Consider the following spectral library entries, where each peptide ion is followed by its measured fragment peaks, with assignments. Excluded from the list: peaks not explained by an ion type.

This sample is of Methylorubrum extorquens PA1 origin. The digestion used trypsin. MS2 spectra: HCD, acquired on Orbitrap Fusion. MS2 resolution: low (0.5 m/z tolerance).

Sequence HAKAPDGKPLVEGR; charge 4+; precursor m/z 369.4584
158.12 [153] y1-17
175.11 [176] y1
181.10 [174] a2 or y3^2
204.77 [151] b4^2
209.12 [445] b2
215.14 [62] y2-17
232.13 [525] y2
253.25 [187] b5^2
330.15 [999] b7-18^2
335.91 [105] y6^2
343.18 [110] y3-18
356.82 [315] y10^3
361.21 [675] y3
362.28 [138] y3 iso1
394.22 [71] b8-18^2
403.47 [310] b8^2
460.26 [554] y4
461.23 [179] y4 iso1
485.90 [115] y9^2
670.50 [504] y6
671.54 [244] y6 iso1
Confidence: 0.99

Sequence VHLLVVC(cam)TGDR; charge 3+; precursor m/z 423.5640
175.20 [600] y1
237.11 [646] b2
304.89 [135] y5^2
330.23 [82] y3-17
347.15 [583] y3
350.26 [832] b3
351.22 [141] b3 iso1
435.44 [221] a4
448.33 [883] y4
463.41 [759] b4
562.52 [999] b5
563.57 [487] b5 iso1
608.37 [759] y5
609.41 [236] y5 iso1
707.39 [84] y6
Confidence: 0.99

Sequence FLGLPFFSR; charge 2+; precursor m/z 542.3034
175.11 [37] y1
233.12 [705] a2
245.19 [49] y2-17
261.11 [246] b2
318.26 [753] b3
327.33 [129] y5^2
403.46 [248] y7-18^2 or a4
409.40 [43] y3
653.44 [999] y5
654.37 [235] y5 iso1
766.54 [76] y6
823.74 [618] y7
824.73 [118] y7 iso1
936.62 [39] y8
Confidence: 0.99